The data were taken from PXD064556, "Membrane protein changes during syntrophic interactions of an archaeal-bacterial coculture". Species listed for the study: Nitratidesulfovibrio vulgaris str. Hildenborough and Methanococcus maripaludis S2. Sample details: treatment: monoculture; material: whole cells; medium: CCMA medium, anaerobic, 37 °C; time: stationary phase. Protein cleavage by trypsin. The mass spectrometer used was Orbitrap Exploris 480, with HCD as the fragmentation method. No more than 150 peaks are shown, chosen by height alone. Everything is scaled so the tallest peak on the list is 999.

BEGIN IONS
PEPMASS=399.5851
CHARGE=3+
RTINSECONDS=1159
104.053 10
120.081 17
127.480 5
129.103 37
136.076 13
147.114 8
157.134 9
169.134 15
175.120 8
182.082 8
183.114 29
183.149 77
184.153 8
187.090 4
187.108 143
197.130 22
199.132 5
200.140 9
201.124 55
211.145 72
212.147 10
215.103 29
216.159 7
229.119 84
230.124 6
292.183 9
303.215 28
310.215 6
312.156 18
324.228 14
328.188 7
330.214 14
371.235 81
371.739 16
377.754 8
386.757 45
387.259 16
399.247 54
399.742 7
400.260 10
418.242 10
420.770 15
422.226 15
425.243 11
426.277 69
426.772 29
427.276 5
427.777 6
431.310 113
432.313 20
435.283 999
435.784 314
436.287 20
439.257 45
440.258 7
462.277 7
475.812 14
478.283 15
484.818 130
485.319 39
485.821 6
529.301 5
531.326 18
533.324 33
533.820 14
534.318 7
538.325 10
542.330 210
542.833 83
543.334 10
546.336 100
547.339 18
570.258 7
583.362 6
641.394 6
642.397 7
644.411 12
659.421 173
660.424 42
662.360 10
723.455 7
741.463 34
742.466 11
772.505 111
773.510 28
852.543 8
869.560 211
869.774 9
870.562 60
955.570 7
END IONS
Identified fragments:
y7²⁺	435.283
y7²⁺ 13C	435.784
y7	869.560
y9²⁺	542.330
y5	659.421
internal DV-CO	187.108
y8²⁺	484.818
y3	431.310
y6	772.505
y4	546.336
b2	229.119
y9²⁺ 13C	542.833
internal PL-CO	183.149
internal PL	211.145
y7-H2O²⁺	426.277
y7 13C	870.562
a2	201.124
y6²⁺	386.757
b8-NH3²⁺	439.257
y5 13C	660.424
y8²⁺ 13C	485.319
y1-H2O	129.103
y9-H2O²⁺	533.324
y7-NH3²⁺	426.772
internal DV	215.103
y6 13C	773.510
y2	303.215
internal VP	197.130
y3 13C	432.313
y7²⁺ 13C2	436.287
y4 13C	547.339
internal DVP	312.156
y6²⁺ 13C	387.259
internal VP-CO	169.134
internal PLI	324.228
y5²⁺	330.214
y8-H2O²⁺	475.812
b4	425.243
y9²⁺ 13C2	543.334
b5	538.325
internal PL 13C	212.147
internal PL-CO 13C	184.153
y1	147.114
y6-H2O²⁺	377.754
b3	328.188
y5-NH3	642.397
internal PLIDKR	723.455
y3²⁺	216.159
y8²⁺ 13C2	485.821
internal VPL	310.215
b2 13C	230.124
y7-NH3²⁺ 13C	427.276
Proposed sequence: IDVPLIDKRK - 0.99
Mods: none
Calculated monoisotopic mass: 1195.7289 Da
Matched intensity: 87%
Backbone bonds with an ion: 9 of 9
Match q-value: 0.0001
Precursor neutral mass: 1195.733 Da